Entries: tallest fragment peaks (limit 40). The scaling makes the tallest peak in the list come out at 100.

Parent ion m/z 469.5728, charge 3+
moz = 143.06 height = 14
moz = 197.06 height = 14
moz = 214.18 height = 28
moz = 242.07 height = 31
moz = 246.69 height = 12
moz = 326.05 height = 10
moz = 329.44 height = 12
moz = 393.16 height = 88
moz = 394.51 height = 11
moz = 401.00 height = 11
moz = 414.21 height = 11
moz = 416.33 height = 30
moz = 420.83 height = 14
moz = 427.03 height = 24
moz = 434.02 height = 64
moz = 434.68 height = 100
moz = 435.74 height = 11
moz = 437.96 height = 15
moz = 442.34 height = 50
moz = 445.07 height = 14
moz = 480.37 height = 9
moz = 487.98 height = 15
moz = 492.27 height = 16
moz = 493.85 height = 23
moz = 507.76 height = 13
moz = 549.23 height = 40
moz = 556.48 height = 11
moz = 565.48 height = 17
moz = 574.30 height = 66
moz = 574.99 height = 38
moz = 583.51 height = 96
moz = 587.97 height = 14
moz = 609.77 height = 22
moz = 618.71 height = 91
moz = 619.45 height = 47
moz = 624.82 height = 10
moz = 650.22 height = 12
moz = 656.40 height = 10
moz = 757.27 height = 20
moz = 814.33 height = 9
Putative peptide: (cam)-LAEKEETGVAM(ox)R 75%
Precursor neutral mass: 1405.697 Da
Labelled peaks: 393.16 y3, 197.06 y3^2, 492.27 y4, 246.69 y4^2, 549.23 y5, 650.22 y6, 326.05 y6^2, 583.51 y10^2, 618.71 y11^2, 242.07 b2, 757.27 b6, 507.76 b9^2, 609.77 y11-H2O^2, 420.83 b7-H2O^2, 143.06 a1, 214.18 a2

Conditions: The sample was taken from Mus musculus. The sample: material: heart ventricle lysate. The digesting enzyme was trypsin. Data were collected with CID fragmentation on LTQ Orbitrap Discovery. Low-resolution MS/MS; allow 0.5 m/z on fragment masses.